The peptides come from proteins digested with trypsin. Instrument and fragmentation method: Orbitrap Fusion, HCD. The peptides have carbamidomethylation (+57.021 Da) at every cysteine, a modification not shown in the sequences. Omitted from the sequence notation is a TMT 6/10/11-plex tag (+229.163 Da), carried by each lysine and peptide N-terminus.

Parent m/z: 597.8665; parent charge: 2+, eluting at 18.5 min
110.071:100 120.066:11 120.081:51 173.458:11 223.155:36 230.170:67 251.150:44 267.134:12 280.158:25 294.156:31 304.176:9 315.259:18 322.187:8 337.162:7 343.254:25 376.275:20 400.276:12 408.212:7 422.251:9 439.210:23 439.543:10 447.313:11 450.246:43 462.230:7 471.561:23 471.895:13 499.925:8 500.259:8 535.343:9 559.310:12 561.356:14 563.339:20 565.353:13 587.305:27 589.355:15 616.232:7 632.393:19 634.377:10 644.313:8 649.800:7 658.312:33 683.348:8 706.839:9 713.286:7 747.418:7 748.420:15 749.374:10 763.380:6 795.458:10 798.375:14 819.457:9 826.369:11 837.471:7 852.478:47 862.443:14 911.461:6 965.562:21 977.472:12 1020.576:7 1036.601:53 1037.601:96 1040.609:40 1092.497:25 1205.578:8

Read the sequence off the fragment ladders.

Neutral mass 1193.718 Da (precursor m/z 597.8665, 2+).

y series (read from the C-terminus; start 19.018, water plus a proton):
y1 376.275: +357.257 = K(+229.16)
y2 447.313: +71.038 = A
y3 561.356: +114.043 = N
y4 632.393: +71.037 = A
y5 795.458: +163.065 = Y
y6 852.478: +57.020 = G
Spacing between the final y ion and MH+: 342.25 = L/I with the terminal +229.16

b-ion series, N-terminus onward, starting at 1.007 (a proton):
b1 343.254: +342.247 = L/I with the terminal +229.16
b2 400.276: +57.022 = G
b3 563.339: +163.063 = Y
b4 634.377: +71.038 = A
b5 748.420: +114.043 = N
b6 819.457: +71.037 = A
Interval from the last b ion to the full peptide (MH+ less H2O): 357.26 = K(+229.16)

The matching sequence is LGYANAK, which has a calculated mass of 1193.717 Da. These steps cannot tell L from I.

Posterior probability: 0.99
Assignments: 376.275 (y1), 447.313 (y2), 561.356 (y3), 632.393 (y4), 795.458 (y5), 852.478 (y6), 343.254 (b1), 400.276 (b2), 563.339 (b3), 634.377 (b4), 748.420 (b5), 819.457 (b6), 315.259 (a1), 535.343 (a3), 589.355 (p-NH3++), 230.170 (whole tag)